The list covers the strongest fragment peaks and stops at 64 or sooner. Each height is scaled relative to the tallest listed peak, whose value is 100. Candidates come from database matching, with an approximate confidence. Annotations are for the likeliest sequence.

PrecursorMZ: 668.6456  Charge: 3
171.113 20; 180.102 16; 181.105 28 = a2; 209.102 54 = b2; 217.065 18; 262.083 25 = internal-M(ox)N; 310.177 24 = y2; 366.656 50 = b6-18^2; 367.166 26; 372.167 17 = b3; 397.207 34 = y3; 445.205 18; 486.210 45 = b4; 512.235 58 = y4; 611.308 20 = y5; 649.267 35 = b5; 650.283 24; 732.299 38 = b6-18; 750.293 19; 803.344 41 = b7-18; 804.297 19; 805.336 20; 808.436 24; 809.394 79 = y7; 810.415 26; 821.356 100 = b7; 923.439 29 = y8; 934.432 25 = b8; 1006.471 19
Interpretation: HAYNYTAIM(ox)NPTVN(deam)SYK
Confidence in the match: near certain
Alternative assignments: none
Mods: oxidation on M9 and deamidation on N14 | Calculated mass: 2002.9095 Da | Precursor mass error: +2.7 ppm | Matched intensity: 74% | Protein match: Glutamine synthetase (glnA, A0A0H2ZNI4) | Location: 285-301 | Species: Streptococcus pneumoniae | Measured neutral mass: 2002.915 Da | Residues the ladder does not order: H1-A2, T6-A7, P11-T12, Y16-K17

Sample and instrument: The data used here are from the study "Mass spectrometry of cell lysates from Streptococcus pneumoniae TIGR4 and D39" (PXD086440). Species in the dataset: Streptococcus pneumoniae TIGR4 and Streptococcus pneumoniae D39. Proteins were proteolysed with trypsin. Analysis was carried out on Q Exactive HF.